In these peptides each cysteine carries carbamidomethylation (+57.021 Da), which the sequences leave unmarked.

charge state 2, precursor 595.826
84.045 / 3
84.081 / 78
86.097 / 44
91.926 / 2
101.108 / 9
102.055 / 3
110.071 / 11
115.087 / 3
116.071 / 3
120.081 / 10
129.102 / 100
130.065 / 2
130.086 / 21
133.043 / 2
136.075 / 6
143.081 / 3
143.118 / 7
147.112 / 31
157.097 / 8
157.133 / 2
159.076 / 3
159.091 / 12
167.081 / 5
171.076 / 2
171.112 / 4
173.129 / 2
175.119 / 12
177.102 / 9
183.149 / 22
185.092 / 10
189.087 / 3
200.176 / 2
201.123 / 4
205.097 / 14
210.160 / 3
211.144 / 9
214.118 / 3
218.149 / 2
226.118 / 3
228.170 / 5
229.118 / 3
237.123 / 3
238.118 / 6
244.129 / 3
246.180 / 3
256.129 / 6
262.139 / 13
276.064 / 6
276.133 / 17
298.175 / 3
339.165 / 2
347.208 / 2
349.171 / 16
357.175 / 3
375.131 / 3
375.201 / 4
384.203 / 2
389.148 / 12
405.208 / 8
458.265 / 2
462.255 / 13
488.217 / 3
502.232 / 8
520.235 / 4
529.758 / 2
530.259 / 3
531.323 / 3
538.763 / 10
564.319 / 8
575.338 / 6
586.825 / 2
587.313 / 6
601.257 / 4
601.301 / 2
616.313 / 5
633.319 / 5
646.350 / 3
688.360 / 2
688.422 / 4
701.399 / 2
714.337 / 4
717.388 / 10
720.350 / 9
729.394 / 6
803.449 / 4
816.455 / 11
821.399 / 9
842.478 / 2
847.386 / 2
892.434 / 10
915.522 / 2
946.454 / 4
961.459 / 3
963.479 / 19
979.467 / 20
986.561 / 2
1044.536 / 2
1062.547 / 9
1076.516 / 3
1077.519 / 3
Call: KVCDIILSDK
How sure: almost certain
PTMs: only the fixed ones
Formula: C51H91N13O17S
Theoretical neutral mass: 1189.6377 Da
Share of listed intensity explained: 54%
Protein's organism: Acetivibrio thermocellus
Precursor neutral mass: 1189.637 Da
Order taken from the database: none
Peak assignments:
| m/z | ion |
|---|---|
| 84.081 | imm. K-NH3 |
| 86.097 | imm. L/I |
| 101.108 | a1 |
| 129.102 | y1-H2O |
| 130.086 | y1-NH3 |
| 133.043 | imm. C(cam) |
| 147.112 | y1 |
| 200.176 | a2 |
| 210.160 | b2-H2O |
| 211.144 | b2-NH3 |
| 228.170 | b2 |
| 244.129 | y2-H2O |
| 262.139 | y2 |
| 349.171 | y3 |
| 375.131 | internal VCD |
| 389.148 | internal CDI |
| 462.255 | y4 |
| 488.217 | internal VCDI |
| 502.232 | internal CDII |
| 575.338 | y5 |
| 586.825 | p-H2O^2 |
| 587.313 | p-NH3^2 |
| 616.313 | b5 |
| 688.422 | y6 |
| 701.399 | a6 |
| 729.394 | b6 |
| 803.449 | y7 |
| 842.478 | b7 |
| 946.454 | y8-NH3 |
| 963.479 | y8 |
| 1044.536 | b9 |
| 1062.547 | y9 |

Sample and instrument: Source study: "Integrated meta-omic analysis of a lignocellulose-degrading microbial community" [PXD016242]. Sample conditions: organism: SEM1b microbial consortium (Ruminiclostridium thermocellum, Coprothermobacter proteolyticus, Methanothermobacter thermautotrophicus and others); material: cells from culture; medium: spruce cellulose medium; time: 18 h. Proteins were subjected to digestion with trypsin. Run on Q Exactive, fragmented with HCD.